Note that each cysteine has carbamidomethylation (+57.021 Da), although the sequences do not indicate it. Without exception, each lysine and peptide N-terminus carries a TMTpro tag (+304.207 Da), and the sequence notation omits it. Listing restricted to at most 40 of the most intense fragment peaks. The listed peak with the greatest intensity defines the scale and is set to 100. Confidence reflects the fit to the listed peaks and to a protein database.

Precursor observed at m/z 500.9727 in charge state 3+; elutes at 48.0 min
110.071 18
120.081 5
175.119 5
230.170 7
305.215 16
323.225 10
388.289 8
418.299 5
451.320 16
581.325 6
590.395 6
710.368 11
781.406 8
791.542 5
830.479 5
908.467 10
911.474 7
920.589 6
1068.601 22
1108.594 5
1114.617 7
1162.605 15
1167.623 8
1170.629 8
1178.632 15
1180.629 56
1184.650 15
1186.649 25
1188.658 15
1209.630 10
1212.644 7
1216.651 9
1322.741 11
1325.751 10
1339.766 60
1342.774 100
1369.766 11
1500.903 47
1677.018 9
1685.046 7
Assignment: FEEALRK
Conf.: strong
Explained intensity: 20%; Protein match: RCG42525 (Mtus2, A6K190); Position in protein: 202-208; Neutral mass: 1499.896 Da; Residues the ladder does not order: F1-E2, L5-R6
Identified fragments:
110.071 18 none
120.081 5 immonium F
175.119 5 none
230.170 7 none
305.215 16 intact tag
323.225 10 none
388.289 8 none
418.299 5 none
451.320 16 y1
581.325 6 b2
590.395 6 y2-NH3
710.368 11 b3
781.406 8 b4
791.542 5 y4
830.479 5 none
908.467 10 none
911.474 7 none
920.589 6 y5
1068.601 22 none
1108.594 5 none
1114.617 7 none
1162.605 15 none
1167.623 8 none
1170.629 8 none
1178.632 15 none
1180.629 56 none
1184.650 15 none
1186.649 25 none
1188.658 15 none
1209.630 10 none
1212.644 7 none
1216.651 9 none
1322.741 11 none
1325.751 10 none
1339.766 60 none
1342.774 100 none
1369.766 11 none
1500.903 47 prec
1677.018 9 none
1685.046 7 none

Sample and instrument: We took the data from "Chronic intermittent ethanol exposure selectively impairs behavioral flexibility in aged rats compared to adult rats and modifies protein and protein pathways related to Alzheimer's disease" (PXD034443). Organism(s): Rattus norvegicus. Enzyme: trypsin. Which instrument? Q Exactive HF.